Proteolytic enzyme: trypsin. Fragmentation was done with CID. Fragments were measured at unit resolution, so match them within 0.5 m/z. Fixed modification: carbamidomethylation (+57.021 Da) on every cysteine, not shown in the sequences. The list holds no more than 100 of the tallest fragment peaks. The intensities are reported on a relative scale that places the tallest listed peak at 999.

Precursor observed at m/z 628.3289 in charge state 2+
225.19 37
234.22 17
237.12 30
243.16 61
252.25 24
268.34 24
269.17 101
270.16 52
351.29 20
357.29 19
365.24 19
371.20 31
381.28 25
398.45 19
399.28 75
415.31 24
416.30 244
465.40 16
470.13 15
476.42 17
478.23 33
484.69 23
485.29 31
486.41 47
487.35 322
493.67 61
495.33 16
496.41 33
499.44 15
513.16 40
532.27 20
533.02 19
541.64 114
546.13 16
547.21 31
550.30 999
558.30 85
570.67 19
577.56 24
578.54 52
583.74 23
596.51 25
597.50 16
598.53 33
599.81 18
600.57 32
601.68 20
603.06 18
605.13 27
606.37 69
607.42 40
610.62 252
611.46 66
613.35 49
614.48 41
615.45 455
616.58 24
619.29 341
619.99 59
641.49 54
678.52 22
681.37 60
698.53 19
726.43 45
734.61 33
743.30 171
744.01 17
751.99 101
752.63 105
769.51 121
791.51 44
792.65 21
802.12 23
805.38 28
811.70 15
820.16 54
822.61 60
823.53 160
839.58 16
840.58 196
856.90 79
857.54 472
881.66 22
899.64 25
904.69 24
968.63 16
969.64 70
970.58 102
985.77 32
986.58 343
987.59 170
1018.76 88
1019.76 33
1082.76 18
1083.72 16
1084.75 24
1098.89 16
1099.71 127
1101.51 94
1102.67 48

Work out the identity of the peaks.
- y2 +NK[Label:13C(6)15N(2)], 269.17
- y3 +F, 416.30
- y4 +A, 487.35
- y5 +A, 558.30
- y6 +G, 615.45
- y7 +Q, 743.30
- y8 +N, 857.54
- y9 +E, 986.58
- y10 +L, 1099.71
- y10++, 550.30
- b6, 641.49
- b8 +GA, 769.51
- b9 +A, 840.58
- b10 +F, 987.59
- b11 +N, 1101.51
- y7-NH3, 726.43
- b4-H2O, 381.28
- b5-NH3, 496.41
- b7-NH3, 681.37
- b9-NH3, 823.53
- b10-NH3, 970.58
- precursor-H2O++, 619.29
- y6 isotope, 616.58
- b11 isotope, 1102.67

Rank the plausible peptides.
GVLENQGAAFNK[Label:13C(6)15N(2)]
Chance of being right: 99%

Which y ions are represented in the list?
y2, y3, y4, y5, y6, y7, y8, y9 and y10.